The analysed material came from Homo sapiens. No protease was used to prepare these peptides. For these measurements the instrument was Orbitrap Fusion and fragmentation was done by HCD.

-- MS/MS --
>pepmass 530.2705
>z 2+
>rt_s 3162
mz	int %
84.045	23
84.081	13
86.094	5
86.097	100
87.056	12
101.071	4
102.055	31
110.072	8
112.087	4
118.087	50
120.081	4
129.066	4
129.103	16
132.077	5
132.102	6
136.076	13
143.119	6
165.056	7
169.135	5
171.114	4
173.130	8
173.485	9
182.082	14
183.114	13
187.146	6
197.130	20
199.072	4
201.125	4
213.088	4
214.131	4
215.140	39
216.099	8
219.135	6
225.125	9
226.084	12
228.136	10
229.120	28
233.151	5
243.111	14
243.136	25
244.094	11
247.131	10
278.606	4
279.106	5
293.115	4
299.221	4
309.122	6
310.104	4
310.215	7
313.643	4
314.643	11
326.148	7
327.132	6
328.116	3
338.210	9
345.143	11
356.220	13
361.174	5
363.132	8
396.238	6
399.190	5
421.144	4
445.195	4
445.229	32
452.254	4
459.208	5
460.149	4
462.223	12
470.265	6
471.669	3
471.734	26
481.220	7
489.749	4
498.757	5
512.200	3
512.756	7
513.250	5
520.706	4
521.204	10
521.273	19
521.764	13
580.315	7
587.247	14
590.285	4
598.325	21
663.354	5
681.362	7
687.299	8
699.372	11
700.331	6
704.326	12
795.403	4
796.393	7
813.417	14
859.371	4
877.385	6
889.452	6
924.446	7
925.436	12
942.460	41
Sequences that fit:
#1 ELINQTNEV 99%
Theoretical neutral mass: 1058.5244 Da; Error: +1.9 ppm; Explained intensity: 60%; Cleavages seen: 7 of 8; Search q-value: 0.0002; Source protein: Telomere-associated protein RIF1 (RIF1, Q5UIP0); Species: Homo sapiens; Neutral mass: 1058.526 Da; Order not fixed by the main ion series: E1-L2
Assignments:
- y1+ +V, 118.087
- y2+ +E, 247.131
- y3+ +N, 361.174
- y4+ +T, 462.223
- y5+ +Q, 590.285
- y6+ +N, 704.326
- b2+ +EL, 243.136
- b3+ +I, 356.220
- b4+ +N, 470.265
- b5+ +Q, 598.325
- b6+ +T, 699.372
- b7+ +N, 813.417
- b8+ +E, 942.460
- y2-H2O+, 229.120
- y4-NH3+, 445.195
- y6-NH3+, 687.299
- b2-H2O+, 225.125
- b3-H2O+, 338.210
- b4-H2O+, 452.254
- b5-H2O+, 580.315
- b6-H2O+, 681.362
- b7-H2O+, 795.403
- b7-NH3+, 796.393
- b8-H2O+, 924.446
- b8-NH3+, 925.436
- a1+, 102.055
- a2+, 215.140
- prec-H2O++, 521.273
- prec-NH3++, 521.764
- int TN, 216.099
- int NE-H2O, 226.084
- int IN, 228.136
- int NQ, 243.111
- int NE, 244.094
- int TNE-H2O, 327.132
- int TNE, 345.143
- imm(E-H2O), 84.045
- imm(L/I), 86.097
- imm(N), 87.056
- imm(Q), 101.071